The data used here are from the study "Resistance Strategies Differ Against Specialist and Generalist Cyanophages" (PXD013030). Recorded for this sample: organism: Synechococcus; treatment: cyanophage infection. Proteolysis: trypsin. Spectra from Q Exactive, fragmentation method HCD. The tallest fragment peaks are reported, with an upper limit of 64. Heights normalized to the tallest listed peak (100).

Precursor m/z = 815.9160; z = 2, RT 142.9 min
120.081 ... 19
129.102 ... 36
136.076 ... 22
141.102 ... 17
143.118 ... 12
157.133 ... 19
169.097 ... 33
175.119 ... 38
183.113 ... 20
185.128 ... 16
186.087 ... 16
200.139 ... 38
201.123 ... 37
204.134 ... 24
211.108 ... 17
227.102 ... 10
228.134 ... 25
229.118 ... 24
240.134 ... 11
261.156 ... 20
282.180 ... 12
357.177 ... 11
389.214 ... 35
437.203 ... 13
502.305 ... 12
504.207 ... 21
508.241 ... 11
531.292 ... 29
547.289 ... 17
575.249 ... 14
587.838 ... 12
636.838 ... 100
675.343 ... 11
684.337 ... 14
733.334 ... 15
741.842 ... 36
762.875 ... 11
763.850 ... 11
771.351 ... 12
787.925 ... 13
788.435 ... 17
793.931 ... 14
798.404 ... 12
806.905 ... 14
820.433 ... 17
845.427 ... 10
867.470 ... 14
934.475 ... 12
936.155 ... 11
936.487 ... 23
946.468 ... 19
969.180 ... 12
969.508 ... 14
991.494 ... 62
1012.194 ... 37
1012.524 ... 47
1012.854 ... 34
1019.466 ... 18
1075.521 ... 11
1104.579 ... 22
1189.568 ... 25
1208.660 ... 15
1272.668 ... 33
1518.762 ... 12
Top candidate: KEAIGLSEIDDAVDR (90%)
Mods: none
Formula: C68H115N19O27
Calculated mass: 1629.8210 Da
Share of listed intensity explained: 10%
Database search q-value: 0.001
Observed mass: 1629.817 Da
Ions assigned: 175.119 is y1 | 240.134 is b2-H2O | 389.214 is y3 | 806.905 is precursor-H2O++ | 1019.466 is y9 | 1189.568 is y11